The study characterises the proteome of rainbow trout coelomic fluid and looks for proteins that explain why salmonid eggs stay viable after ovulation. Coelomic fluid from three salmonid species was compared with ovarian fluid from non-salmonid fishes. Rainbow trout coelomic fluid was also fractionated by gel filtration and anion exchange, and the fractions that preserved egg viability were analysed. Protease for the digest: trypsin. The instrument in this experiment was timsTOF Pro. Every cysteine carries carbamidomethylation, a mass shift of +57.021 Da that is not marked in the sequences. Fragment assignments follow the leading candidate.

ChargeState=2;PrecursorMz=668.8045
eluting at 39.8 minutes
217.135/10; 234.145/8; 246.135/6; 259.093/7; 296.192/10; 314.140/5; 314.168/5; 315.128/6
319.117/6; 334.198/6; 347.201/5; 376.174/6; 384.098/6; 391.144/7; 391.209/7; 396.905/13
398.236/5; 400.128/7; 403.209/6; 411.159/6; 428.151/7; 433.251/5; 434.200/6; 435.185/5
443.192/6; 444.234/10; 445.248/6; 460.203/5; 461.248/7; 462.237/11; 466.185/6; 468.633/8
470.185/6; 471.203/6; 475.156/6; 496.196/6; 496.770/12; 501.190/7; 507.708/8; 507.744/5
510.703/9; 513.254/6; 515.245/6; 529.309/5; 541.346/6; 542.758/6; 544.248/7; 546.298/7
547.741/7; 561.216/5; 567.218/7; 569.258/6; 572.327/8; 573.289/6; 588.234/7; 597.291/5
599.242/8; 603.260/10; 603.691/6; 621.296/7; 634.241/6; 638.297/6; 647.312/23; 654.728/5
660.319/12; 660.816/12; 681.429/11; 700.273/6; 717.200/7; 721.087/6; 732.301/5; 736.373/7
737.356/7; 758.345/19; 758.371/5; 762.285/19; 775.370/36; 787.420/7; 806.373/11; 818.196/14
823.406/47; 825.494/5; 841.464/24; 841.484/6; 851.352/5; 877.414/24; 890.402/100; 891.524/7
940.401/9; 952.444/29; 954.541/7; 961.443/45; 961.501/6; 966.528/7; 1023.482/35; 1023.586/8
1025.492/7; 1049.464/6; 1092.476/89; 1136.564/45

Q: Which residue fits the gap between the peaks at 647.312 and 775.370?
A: The step is 128.058; glutamine (Q) has residue mass 128.059 and matches it.

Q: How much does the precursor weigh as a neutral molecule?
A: Subtract 1.00728 from the m/z and multiply the result by 2: 1335.594 Da.

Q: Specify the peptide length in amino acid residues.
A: 11 residues.

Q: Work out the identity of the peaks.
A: y3 +EWK 462.237, y5 +GQ 647.312, y6 +Q 775.370, y7 +D 890.402, y8 +A 961.443, y9 +M 1092.476, b3 +IMM 376.174, y6-NH3 758.345, y10-H2O(2+) 603.260, a2 217.135, ADQ internal 315.128, QGQE internal 443.192

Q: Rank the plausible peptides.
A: IMMADQGQEWK
Confidence: secure, 99%

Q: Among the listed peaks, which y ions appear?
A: y3, y5, y6, y7, y8 and y9.

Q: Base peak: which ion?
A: The ion observed at m/z 890.402 is y7. It represents the last 7 residues (DQGQEWK), charge 1+.

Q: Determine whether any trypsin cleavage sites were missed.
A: It has none.

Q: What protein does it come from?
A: glutathione transferase (A0A8K9XVR0, Oncorhynchus mykiss), residues 120 to 130 (other genes whose proteins hold it: 10).